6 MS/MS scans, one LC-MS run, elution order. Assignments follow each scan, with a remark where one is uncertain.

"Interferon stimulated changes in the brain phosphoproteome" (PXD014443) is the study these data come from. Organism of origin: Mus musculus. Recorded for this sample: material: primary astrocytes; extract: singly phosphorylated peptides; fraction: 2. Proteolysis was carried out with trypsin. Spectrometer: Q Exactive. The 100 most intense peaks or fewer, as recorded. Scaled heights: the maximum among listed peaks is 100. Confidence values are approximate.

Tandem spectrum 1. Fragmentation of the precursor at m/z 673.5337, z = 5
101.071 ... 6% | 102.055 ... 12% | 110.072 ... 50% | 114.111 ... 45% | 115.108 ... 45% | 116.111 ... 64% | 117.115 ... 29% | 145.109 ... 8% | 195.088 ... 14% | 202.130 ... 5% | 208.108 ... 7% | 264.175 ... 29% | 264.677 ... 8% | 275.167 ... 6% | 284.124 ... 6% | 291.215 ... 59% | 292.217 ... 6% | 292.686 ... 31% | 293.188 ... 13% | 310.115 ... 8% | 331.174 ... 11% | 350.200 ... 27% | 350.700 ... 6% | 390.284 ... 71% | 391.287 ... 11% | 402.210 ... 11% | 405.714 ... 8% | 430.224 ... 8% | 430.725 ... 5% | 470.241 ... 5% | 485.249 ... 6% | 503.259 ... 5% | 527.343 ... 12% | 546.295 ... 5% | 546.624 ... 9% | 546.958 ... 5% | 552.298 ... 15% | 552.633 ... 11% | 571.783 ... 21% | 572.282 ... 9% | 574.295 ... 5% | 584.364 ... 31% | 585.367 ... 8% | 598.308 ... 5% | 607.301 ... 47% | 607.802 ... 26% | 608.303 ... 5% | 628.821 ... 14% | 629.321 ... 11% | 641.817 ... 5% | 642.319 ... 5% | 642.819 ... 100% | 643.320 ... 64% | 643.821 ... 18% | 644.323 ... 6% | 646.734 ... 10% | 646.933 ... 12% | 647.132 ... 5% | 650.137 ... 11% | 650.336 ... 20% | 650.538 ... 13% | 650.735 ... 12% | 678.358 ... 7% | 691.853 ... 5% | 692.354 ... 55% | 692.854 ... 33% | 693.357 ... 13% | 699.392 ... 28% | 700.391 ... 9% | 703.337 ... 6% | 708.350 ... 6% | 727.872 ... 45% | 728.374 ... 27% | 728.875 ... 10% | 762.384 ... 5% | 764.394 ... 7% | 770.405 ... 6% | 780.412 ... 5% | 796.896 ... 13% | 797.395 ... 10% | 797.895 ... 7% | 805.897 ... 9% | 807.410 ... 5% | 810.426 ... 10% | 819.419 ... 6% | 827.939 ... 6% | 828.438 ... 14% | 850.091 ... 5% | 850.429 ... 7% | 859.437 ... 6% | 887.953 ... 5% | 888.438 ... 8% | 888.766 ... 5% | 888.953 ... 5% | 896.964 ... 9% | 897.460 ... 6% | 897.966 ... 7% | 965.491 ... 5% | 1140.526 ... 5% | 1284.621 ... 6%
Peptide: [iTRAQ4plex]-GEATAERPGEAAVAS[Phospho]SPSK[iTRAQ4plex]ANGQEN[Deamidated]GHVK[iTRAQ4plex] selected as M+1
Est. probability: 90%
Lower-ranked matches: -
Calculated monoisotopic mass: 3361.6265 Da; Stretches of unproven order: P8-E10, S15-S16, P17-Q23
Peak identities:
m/z 101.07: immonium Q
m/z 102.06: immonium E
m/z 110.07: immonium H
m/z 114.11: reporter
m/z 115.11: reporter
m/z 116.11: reporter
m/z 117.12: reporter
m/z 145.11: whole tag
m/z 195.09: internal-GH
m/z 202.13: b1
m/z 264.18: y3++
m/z 264.68: y3++ M+1
m/z 284.12: internal-PGE
m/z 291.22: y1
m/z 292.22: y1 M+1
m/z 292.69: y4++
m/z 293.19: y4++ M+1
m/z 310.12: internal-N[Deamidated]GH
m/z 331.17: b2
m/z 350.20: y5++
m/z 350.70: y5++ M+1
m/z 390.28: y2
m/z 391.29: y2 M+1
m/z 402.21: b3
m/z 405.71: y6-H2O++
m/z 430.22: b7++
m/z 430.73: b7++ M+1
m/z 470.24: b8-NH3++
m/z 485.25: b4-H2O
m/z 503.26: b4
m/z 527.34: y3
m/z 552.30: y13+++
m/z 552.63: y13+++ M+1
m/z 571.78: b10++
m/z 572.28: b10++ M+1
m/z 574.30: b5
m/z 584.36: y4
m/z 585.37: y4 M+1
m/z 607.30: b11++
m/z 607.80: b11++ M+1
m/z 608.30: b11++ M+2
m/z 642.82: b12++
m/z 643.32: b12++ M+1
m/z 643.82: b12++ M+2
m/z 644.32: b12++ M+3
m/z 692.35: b13++
m/z 692.85: b13++ M+1
m/z 693.36: b13++ M+2
m/z 699.39: y5
m/z 700.39: y5 M+1
m/z 703.34: b6
m/z 727.87: b14++
m/z 728.37: b14++ M+1
m/z 728.88: b14++ M+2
m/z 762.38: b15-H3PO4++
m/z 805.90: b16-H3PO4++
m/z 810.43: y6-H2O
m/z 827.94: y13++
m/z 828.44: y6
m/z 859.44: b7
m/z 1284.62: b12

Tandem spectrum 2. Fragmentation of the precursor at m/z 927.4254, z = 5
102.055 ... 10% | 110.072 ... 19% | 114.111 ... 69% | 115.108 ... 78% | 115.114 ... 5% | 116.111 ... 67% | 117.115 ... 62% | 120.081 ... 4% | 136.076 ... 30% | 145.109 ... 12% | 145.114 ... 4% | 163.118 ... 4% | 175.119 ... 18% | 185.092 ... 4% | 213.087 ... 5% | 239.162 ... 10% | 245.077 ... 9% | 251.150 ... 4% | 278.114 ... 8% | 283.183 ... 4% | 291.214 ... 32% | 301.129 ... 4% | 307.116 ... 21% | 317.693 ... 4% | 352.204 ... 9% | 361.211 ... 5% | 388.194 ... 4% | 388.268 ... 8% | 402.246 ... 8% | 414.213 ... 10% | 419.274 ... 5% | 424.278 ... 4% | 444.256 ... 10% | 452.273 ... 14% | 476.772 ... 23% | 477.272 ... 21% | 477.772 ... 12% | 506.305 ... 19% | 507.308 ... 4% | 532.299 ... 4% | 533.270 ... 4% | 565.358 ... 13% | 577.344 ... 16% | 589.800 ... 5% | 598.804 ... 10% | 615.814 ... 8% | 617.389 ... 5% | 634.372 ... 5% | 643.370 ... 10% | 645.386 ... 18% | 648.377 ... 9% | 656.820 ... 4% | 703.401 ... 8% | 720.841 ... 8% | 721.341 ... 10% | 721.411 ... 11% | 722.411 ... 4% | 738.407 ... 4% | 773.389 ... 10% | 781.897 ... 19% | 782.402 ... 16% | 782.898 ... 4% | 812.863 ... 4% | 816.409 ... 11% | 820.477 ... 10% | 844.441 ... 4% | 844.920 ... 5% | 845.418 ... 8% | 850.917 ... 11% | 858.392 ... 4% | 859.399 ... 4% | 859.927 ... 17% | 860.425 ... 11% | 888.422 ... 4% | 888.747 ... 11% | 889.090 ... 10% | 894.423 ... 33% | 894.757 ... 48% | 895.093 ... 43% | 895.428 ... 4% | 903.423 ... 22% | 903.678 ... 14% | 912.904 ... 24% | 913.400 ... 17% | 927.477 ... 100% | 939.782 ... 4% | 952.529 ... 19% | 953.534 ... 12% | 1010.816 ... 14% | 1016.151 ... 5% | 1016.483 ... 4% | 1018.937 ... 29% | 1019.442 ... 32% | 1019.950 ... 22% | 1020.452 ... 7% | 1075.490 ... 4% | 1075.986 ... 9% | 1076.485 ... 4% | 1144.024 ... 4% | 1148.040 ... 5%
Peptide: [iTRAQ4plex]-HGILSSVNYDEEPDK[iTRAQ4plex]EEDEGGNLSS[Phospho]PSARSEESAAASQK[iTRAQ4plex] selected as M+1
Est. probability: 80%
Lower-ranked matches: -
Peak identities:
m/z 102.06: immonium E
m/z 110.07: immonium H
m/z 114.11: reporter
m/z 115.11: reporter
m/z 115.11: reporter
m/z 116.11: reporter
m/z 117.12: reporter
m/z 136.08: immonium Y
m/z 145.11: whole tag
m/z 283.18: b4++
m/z 291.21: y1
m/z 317.69: b5-H2O++
m/z 361.21: b6-H2O++
m/z 402.25: y2-NH3
m/z 419.27: y2
m/z 424.28: a3
m/z 452.27: b3
m/z 476.77: b8++
m/z 477.27: b8++ M+1
m/z 477.77: b8++ M+2
m/z 506.31: y3
m/z 507.31: y3 M+1
m/z 565.36: b4
m/z 577.34: y4
m/z 615.81: b10++
m/z 634.37: b5-H2O
m/z 648.38: y5
m/z 721.41: b6-H2O
m/z 722.41: b6-H2O M+1
m/z 773.39: y14-NH3++
m/z 781.90: y14++
m/z 782.40: y14++ M+1
m/z 782.90: y14++ M+2
m/z 816.41: y15-H3PO4++
m/z 820.48: b7-H2O
m/z 858.39: internal-PDK[iTRAQ4plex]EED
m/z 859.40: internal-PDK[iTRAQ4plex]EED M+1
m/z 859.93: y16-H3PO4++
m/z 860.43: y16-H3PO4++ M+1
m/z 952.53: b8
m/z 953.53: b8 M+1
m/z 1144.02: y21++

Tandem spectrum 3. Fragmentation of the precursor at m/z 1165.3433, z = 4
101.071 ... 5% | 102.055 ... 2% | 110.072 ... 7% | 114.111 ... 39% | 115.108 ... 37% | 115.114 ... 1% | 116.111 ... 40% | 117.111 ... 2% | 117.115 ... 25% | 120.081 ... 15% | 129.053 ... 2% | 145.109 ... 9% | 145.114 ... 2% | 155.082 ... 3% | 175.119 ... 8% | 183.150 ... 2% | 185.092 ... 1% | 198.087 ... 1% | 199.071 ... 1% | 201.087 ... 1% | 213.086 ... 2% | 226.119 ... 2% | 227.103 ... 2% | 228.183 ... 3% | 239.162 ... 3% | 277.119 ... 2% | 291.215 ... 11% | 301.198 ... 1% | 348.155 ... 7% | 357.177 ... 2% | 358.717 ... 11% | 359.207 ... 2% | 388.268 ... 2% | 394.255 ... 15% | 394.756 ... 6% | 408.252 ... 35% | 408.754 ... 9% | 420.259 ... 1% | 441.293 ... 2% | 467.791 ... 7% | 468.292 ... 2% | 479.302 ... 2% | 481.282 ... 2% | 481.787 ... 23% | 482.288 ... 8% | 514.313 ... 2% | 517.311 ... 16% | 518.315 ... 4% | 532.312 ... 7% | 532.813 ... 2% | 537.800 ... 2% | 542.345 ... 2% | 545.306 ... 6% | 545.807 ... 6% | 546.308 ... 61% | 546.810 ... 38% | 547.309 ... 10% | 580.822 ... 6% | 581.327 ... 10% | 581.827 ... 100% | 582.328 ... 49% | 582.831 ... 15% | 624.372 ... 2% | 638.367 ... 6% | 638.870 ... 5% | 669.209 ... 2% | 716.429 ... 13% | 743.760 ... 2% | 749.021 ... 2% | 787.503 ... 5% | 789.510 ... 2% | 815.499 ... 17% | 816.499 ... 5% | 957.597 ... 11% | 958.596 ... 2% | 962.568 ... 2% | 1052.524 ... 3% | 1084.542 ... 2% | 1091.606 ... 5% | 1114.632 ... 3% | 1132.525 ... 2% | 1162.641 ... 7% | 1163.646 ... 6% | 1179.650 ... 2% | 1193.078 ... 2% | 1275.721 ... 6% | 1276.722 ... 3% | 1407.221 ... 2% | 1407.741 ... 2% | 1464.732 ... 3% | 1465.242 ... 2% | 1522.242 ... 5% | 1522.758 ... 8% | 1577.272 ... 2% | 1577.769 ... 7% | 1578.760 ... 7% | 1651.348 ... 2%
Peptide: [iTRAQ4plex]-AK[iTRAQ4plex]GGNVFEALIQDDS[Phospho]EEEEEEEENRVLK[iTRAQ4plex]PAK[iTRAQ4plex]PEK[iTRAQ4plex] selected as M+1
Est. probability: 85%
Lower-ranked matches: -
Calculated monoisotopic mass: 4656.3417 Da; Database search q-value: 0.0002; Stretches of unproven order: A1-N5, I11-E19, E20-K28, P29-A30
Peak identities:
m/z 101.07: immonium Q
m/z 102.06: immonium E
m/z 114.11: reporter
m/z 115.11: reporter
m/z 115.11: reporter
m/z 116.11: reporter
m/z 117.11: reporter
m/z 117.12: reporter
m/z 120.08: immonium F
m/z 145.11: whole tag
m/z 201.09: internal-EA
m/z 227.10: internal-PE
m/z 277.12: internal-FE
m/z 291.22: y1
m/z 348.16: internal-FEA
m/z 357.18: internal-IQD
m/z 358.72: b5++
m/z 408.25: b6++
m/z 408.75: b6++ M+1
m/z 420.26: y2
m/z 441.29: internal-K[iTRAQ4plex]PA
m/z 479.30: y6++
m/z 481.79: b7++
m/z 482.29: b7++ M+1
m/z 517.31: y3
m/z 518.32: y3 M+1
m/z 537.80: b8-NH3++
m/z 546.31: b8++
m/z 546.81: b8++ M+1
m/z 547.31: b8++ M+2
m/z 581.83: b9++
m/z 582.33: b9++ M+1
m/z 582.83: b9++ M+2
m/z 638.37: b10++
m/z 638.87: b10++ M+1
m/z 716.43: b5
m/z 787.50: a6
m/z 789.51: y4
m/z 815.50: b6
m/z 816.50: b6 M+1
m/z 957.60: y6
m/z 958.60: y6 M+1
m/z 962.57: b7
m/z 1091.61: b8
m/z 1114.63: y15++
m/z 1162.64: b9
m/z 1163.65: b9 M+1
m/z 1275.72: b10
m/z 1276.72: b10 M+1
m/z 1407.22: y20-H3PO4++
m/z 1464.73: y21-H3PO4++
m/z 1465.24: y21-H3PO4++ M+1
m/z 1522.24: y22-H3PO4++

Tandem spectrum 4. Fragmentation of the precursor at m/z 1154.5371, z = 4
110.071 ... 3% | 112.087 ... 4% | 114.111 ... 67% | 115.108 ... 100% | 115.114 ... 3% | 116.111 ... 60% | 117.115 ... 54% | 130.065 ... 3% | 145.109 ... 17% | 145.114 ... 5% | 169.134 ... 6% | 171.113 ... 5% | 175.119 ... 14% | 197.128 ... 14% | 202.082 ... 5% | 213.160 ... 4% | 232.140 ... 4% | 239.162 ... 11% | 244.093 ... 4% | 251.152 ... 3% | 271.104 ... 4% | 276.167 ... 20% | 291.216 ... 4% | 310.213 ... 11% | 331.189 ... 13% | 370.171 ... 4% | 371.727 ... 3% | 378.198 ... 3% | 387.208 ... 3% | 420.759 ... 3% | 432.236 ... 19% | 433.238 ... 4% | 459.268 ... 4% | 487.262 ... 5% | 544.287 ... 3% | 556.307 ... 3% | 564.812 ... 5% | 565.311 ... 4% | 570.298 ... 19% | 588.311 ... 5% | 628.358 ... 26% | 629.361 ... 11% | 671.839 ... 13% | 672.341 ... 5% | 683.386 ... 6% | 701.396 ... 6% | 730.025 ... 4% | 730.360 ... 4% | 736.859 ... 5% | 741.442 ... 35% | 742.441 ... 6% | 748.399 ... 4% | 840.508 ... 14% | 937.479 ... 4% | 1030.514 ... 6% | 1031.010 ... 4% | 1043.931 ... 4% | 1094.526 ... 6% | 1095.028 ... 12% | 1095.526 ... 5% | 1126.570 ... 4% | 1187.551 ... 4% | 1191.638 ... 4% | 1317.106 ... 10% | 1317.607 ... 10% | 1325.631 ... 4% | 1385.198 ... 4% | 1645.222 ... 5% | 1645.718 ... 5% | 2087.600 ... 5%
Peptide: [iTRAQ4plex]-WTPVIVSNSVVS[Phospho]EDEDEEADEGEK[iTRAQ4plex]EEPQGQERELETR selected as M+2
Est. probability: 65%
Lower-ranked matches: [iTRAQ4plex]-WTPVIVSNS[Phospho]VVSEDEDEEADEGEK[iTRAQ4plex]EEPQGQERELETR selected as M+2 (15%); [iTRAQ4plex]-WTPVIVS[Phospho]NSVVSEDEDEEADEGEK[iTRAQ4plex]EEPQGQERELETR selected as M+2 (5%)
Too few site-determining ions to place the modification firmly.
Peak identities under the best match:
m/z 112.09: immonium R-NH3
m/z 114.11: reporter
m/z 115.11: reporter
m/z 115.11: reporter
m/z 116.11: reporter
m/z 117.12: reporter
m/z 145.11: whole tag
m/z 169.13: internal-PV-CO
m/z 175.12: y1
m/z 197.13: internal-PV
m/z 202.08: internal-SN
m/z 213.16: internal-VI
m/z 276.17: y2
m/z 310.21: internal-PVI
m/z 331.19: b1
m/z 432.24: b2
m/z 433.24: b2 M+1
m/z 459.27: internal-GEK[iTRAQ4plex]
m/z 588.31: internal-EGEK[iTRAQ4plex]
m/z 628.36: b4
m/z 629.36: b4 M+1
m/z 671.84: y11++
m/z 672.34: y11++ M+1
m/z 730.03: y17+++
m/z 730.36: y17+++ M+1
m/z 741.44: b5
m/z 742.44: b5 M+1
m/z 840.51: b6
m/z 1094.53: y17++
m/z 1095.03: y17++ M+1
m/z 1095.53: y17++ M+2

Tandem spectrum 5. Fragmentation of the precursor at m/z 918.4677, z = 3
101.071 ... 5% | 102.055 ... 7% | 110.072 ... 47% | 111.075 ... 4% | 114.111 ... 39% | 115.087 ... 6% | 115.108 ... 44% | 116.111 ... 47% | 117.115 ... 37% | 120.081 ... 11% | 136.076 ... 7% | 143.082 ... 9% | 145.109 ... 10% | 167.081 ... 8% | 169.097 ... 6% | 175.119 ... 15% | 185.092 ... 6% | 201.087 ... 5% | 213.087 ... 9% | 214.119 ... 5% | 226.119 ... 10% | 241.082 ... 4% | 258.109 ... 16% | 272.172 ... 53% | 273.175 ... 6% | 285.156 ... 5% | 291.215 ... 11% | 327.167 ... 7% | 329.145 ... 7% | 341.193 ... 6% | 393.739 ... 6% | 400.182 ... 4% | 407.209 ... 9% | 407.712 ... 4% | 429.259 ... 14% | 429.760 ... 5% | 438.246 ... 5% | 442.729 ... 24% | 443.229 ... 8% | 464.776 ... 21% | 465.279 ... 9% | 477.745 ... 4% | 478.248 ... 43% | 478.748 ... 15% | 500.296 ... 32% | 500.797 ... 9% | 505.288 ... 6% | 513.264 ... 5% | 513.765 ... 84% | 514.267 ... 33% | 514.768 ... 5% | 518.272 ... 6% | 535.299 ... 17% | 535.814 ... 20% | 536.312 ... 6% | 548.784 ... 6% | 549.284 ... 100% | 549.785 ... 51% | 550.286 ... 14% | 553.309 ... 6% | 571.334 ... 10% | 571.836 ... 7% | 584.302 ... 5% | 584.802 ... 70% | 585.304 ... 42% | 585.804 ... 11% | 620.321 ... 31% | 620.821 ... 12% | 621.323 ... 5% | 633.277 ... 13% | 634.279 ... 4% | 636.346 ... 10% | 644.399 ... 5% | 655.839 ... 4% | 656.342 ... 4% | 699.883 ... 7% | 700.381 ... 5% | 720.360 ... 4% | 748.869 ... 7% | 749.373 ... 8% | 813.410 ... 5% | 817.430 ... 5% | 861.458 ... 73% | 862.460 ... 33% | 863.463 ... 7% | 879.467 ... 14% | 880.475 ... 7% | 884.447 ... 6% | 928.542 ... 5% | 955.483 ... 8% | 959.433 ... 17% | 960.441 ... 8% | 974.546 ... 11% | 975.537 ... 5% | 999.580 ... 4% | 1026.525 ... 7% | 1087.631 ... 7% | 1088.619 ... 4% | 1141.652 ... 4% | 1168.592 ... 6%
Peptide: [iTRAQ4plex]-K[iTRAQ4plex]S[Phospho]SAAAAAAAAAEGALLPQTPPS[Phospho]PR selected as M+1
Est. probability: 65%
Lower-ranked matches: [iTRAQ4plex]-K[iTRAQ4plex]SS[Phospho]AAAAAAAAAEGALLPQTPPS[Phospho]PR selected as M+1 (35%)
Too few site-determining ions to place the modification firmly.
Peak identities under the best match:
m/z 101.07: immonium Q
m/z 102.06: immonium E
m/z 114.11: reporter
m/z 115.09: internal-AA-CO
m/z 115.11: reporter
m/z 116.11: reporter
m/z 117.12: reporter
m/z 143.08: internal-AA
m/z 145.11: whole tag
m/z 175.12: y1
m/z 201.09: internal-AE
m/z 214.12: internal-AAA
m/z 226.12: internal-PQ
m/z 258.11: internal-AEG
m/z 272.17: y2
m/z 273.18: y2 M+1
m/z 285.16: internal-AAAA
m/z 327.17: b3-H2O++
m/z 329.15: internal-AAEG
m/z 341.19: y3-H3PO4
m/z 393.74: b6-H3PO4++
m/z 407.21: b5++
m/z 407.71: b5++ M+1
m/z 429.26: b7-H3PO4++
m/z 429.76: b7-H3PO4++ M+1
m/z 438.25: y4-H3PO4
m/z 442.73: b6++
m/z 443.23: b6++ M+1
m/z 464.78: b8-H3PO4++
m/z 465.28: b8-H3PO4++ M+1
m/z 478.25: b7++
m/z 478.75: b7++ M+1
m/z 500.30: b9-H3PO4++
m/z 500.80: b9-H3PO4++ M+1
m/z 513.77: b8++
m/z 514.27: b8++ M+1
m/z 514.77: b8++ M+2
m/z 535.30: y5-H3PO4
m/z 535.81: b10-H3PO4++
m/z 536.31: b10-H3PO4++ M+1
m/z 549.28: b9++
m/z 549.79: b9++ M+1
m/z 550.29: b9++ M+2
m/z 571.33: b11-H3PO4++
m/z 571.84: b11-H3PO4++ M+1
m/z 584.30: b2
m/z 584.80: b10++
m/z 585.30: b10++ M+1
m/z 585.80: b10++ M+2
m/z 620.32: b11++
m/z 620.82: b11++ M+1
m/z 621.32: b11++ M+2
m/z 633.28: y5
m/z 634.28: y5 M+1
m/z 636.35: y6-H3PO4
m/z 644.40: b4-H3PO4
m/z 655.84: b12++
m/z 656.34: b12++ M+1
m/z 699.88: b14-H3PO4++
m/z 700.38: b14-H3PO4++ M+1
m/z 720.36: b13++
m/z 748.87: b14++
m/z 749.37: b14++ M+1
m/z 813.41: b5
m/z 861.46: y8-H3PO4
m/z 862.46: y8-H3PO4 M+1
m/z 863.46: y8-H3PO4 M+2
m/z 884.45: b6
m/z 928.54: b8-H3PO4
m/z 955.48: b7
m/z 959.43: y8
m/z 960.44: y8 M+1
m/z 974.55: y9-H3PO4
m/z 999.58: b9-H3PO4
m/z 1026.53: b8
m/z 1087.63: y10-H3PO4
m/z 1141.65: b11-H3PO4
m/z 1168.59: b10

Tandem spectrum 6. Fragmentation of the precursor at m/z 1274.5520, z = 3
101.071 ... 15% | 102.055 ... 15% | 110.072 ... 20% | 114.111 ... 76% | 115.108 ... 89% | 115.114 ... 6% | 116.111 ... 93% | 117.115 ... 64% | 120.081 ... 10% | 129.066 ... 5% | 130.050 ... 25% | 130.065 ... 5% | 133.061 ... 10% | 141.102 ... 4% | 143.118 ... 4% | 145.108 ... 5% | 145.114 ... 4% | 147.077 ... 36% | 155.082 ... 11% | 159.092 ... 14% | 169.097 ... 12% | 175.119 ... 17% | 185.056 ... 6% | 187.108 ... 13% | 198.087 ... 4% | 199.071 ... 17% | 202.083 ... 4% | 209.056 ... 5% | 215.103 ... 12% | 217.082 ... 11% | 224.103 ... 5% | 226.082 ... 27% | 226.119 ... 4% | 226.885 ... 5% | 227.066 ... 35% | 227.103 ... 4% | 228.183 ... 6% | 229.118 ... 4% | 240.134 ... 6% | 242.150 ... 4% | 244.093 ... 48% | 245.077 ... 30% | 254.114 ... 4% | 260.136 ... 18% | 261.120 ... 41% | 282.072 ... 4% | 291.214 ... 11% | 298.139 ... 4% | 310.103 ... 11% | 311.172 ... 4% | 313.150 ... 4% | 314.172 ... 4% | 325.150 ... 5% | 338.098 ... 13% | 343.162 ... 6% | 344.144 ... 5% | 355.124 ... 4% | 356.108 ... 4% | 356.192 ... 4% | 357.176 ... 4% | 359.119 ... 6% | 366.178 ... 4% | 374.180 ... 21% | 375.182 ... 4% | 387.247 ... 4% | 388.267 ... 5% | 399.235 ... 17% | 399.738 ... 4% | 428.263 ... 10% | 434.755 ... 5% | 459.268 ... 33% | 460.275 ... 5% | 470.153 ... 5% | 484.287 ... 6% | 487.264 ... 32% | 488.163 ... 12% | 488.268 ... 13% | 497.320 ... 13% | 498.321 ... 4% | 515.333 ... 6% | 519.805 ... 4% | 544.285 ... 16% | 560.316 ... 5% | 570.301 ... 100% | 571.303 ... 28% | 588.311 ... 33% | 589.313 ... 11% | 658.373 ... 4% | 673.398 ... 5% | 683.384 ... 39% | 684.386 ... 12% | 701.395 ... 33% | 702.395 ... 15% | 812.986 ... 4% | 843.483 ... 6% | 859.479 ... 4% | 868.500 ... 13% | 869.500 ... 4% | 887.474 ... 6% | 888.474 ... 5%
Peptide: [iTRAQ4plex]-DNLTLWTS[Phospho]DMQGDGEEQNK[iTRAQ4plex]EALQDVEDENQ selected as M+2
Est. probability: 40%
Lower-ranked matches: [iTRAQ4plex]-DNLTLWT[Phospho]SDMQGDGEEQNK[iTRAQ4plex]EALQDVEDENQ selected as M+2 (30%); [iTRAQ4plex]-DNLTLWT[Phospho]SDMQGDGEEQN[Deamidated]K[iTRAQ4plex]EALQDVEDENQ selected as M+1 (5%)
Peak identities under the best match:
m/z 101.07: immonium Q
m/z 102.06: immonium E
m/z 114.11: reporter
m/z 115.11: reporter
m/z 115.11: reporter
m/z 116.11: reporter
m/z 117.12: reporter
m/z 129.07: y1-H2O
m/z 130.05: y1-NH3
m/z 145.11: whole tag
m/z 147.08: y1
m/z 159.09: immonium W
m/z 187.11: internal-DV-CO
m/z 215.10: internal-DV
m/z 217.08: internal-ED-CO
m/z 227.07: internal-ED-H2O
m/z 229.12: internal-VE
m/z 242.15: internal-LQ
m/z 244.09: y2-NH3
m/z 245.08: internal-ED
m/z 260.14: b1
m/z 261.12: y2
m/z 314.17: internal-EAL
m/z 343.16: internal-QDV
m/z 344.14: internal-DVE
m/z 357.18: internal-LQD
m/z 359.12: internal-DEN
m/z 374.18: b2
m/z 375.18: b2 M+1
m/z 387.25: internal-NK[iTRAQ4plex]
m/z 459.27: a3
m/z 460.28: a3 M+1
m/z 487.26: b3
m/z 488.16: y4-NH3
m/z 488.27: b3 M+1
m/z 560.32: a4
m/z 570.30: b4-H2O
m/z 571.30: b4-H2O M+1
m/z 588.31: b4
m/z 589.31: b4 M+1
m/z 673.40: a5
m/z 683.38: b5-H2O
m/z 684.39: b5-H2O M+1
m/z 701.40: b5
m/z 702.40: b5 M+1
m/z 859.48: a6
m/z 887.47: b6
m/z 888.47: b6 M+1